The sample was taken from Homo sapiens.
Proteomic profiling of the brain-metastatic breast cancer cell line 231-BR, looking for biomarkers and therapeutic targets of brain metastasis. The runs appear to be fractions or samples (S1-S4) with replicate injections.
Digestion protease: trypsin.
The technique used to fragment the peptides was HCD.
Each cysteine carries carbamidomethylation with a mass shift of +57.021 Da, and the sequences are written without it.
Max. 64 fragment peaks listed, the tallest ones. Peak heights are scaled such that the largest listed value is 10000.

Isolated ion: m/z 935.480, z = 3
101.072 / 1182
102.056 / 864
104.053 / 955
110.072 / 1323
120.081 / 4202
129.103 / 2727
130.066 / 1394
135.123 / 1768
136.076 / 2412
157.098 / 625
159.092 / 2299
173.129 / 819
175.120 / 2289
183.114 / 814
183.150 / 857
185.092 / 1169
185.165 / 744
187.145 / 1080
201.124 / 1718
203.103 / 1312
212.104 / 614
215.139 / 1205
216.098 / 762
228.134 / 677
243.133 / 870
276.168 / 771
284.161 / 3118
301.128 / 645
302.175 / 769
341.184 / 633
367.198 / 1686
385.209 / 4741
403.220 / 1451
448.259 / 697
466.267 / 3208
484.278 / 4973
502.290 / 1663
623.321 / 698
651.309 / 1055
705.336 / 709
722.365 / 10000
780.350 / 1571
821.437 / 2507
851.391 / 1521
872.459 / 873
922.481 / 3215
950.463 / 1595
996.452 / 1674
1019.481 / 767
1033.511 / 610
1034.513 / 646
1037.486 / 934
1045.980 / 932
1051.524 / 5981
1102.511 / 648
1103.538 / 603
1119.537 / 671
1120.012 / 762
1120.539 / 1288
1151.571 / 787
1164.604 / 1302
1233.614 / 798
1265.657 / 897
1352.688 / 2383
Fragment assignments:
imm E	102.056
imm Y	136.076
imm W	159.092
int(TV-CO)	173.129
y(1)	175.120
int(TV-H2O)	183.114
b(2)-H2O	185.092
int(TI-CO)	187.145
int(TV)	201.124
b(2)	203.103
int(PN)	212.104
int(TI)	215.139
int(IE)	243.133
y(2)	276.168
b(3)-H2O	284.161
b(3)	302.175
b(4)-H2O	385.209
b(4)	403.220
b(5)-H2O	484.278
b(5)	502.290
y(5)-NH3	705.336
y(5)	722.365
y(6)	821.437
y(7)	922.481
y(8)-H2O	1033.511
y(8)-H2O isotope	1034.513
y(8)	1051.524
y(21) 2+	1151.571
y(9)	1164.604
y(10)	1265.657
b(14)	1352.688
Putative peptide: TTVTVPNDGGPIEAVSTIETVPYWTR selected as M+1
Posterior probability: 90%
Competing matches: -
PTMs: none
Monoisotopic mass: 2802.4076 Da
Share of listed intensity explained: 61%
Protein: Rac GTPase-activating protein 1 (RACGAP1, Q9H0H5)
Protein positions: 219-244
Precursor neutral mass: 2803.418 Da (M+1 peak)
Residues the ladder does not order: P6-A14, V15-S16, P22-W24